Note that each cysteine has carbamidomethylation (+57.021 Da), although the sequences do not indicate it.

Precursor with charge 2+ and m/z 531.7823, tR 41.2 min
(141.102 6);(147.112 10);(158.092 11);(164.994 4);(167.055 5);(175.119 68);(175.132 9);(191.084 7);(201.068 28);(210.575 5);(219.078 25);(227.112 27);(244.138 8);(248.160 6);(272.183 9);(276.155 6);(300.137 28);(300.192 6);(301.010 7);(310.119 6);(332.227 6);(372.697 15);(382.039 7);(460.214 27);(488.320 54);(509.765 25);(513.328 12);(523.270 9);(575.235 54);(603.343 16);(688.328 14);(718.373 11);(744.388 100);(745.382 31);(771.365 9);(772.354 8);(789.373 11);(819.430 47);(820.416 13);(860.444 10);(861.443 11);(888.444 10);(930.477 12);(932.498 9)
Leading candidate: SRTDDLTVR (near certain, 99%)
Chemical formula: C42H75N15O17
Mass error: +3.3 ppm
Explained intensity: 49%
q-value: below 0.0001
From protein: Uncharacterized protein (B9G79_14770, A0A1Z3NBB9)
Taxon: Bdellovibrio bacteriovorus
Assignments: 175.119 (y1 +R), 488.320 (y4 +LTV), 603.343 (y5 +D), 718.373 (y6 +D), 819.430 (y7 +T), 244.138 (b2 +SR), 460.214 (b4 +TD), 575.235 (b5 +D), 688.328 (b6 +L), 789.373 (b7 +T), 888.444 (b8 +V), 158.092 (y1-NH3), 227.112 (b2-NH3), 771.365 (b7-H2O), 772.354 (b7-NH3), 860.444 (a8), 523.270 (prec-NH3++)

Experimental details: Digested with trypsin. The technique used to fragment the peptides was HCD.